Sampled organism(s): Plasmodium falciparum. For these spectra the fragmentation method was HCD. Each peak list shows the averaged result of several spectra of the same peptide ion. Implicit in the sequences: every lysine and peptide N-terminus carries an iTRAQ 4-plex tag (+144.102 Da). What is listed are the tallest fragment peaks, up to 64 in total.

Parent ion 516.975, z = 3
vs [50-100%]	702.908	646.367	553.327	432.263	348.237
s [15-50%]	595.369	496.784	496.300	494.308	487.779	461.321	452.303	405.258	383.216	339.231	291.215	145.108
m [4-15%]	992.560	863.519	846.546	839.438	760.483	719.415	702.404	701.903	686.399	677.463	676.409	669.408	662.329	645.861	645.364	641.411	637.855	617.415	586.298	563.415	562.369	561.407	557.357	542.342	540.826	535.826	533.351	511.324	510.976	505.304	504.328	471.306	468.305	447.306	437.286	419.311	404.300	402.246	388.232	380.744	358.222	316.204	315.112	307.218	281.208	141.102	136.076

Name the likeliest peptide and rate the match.
LWLEGEKNK
Reliability: 99%

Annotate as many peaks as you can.
- 291.215: y1
- 405.258: y2
- 339.231: y3^2
- 863.519: y5
- 432.263: y5^2
- 992.560: y6
- 496.784: y6^2
- 553.327: y7^2
- 646.367: y8^2
- 557.357: b3
- 686.399: b4
- 388.232: y2-17
- 487.779: y6-18^2
- 637.855: y8-17^2
- 510.976: parent-18^3
- 402.246: internal EK
- 145.108: intact tag

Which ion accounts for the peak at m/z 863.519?
The peak at m/z 863.519 is assigned to y5, which represents the last 5 residues (GEKNK), charge 1+.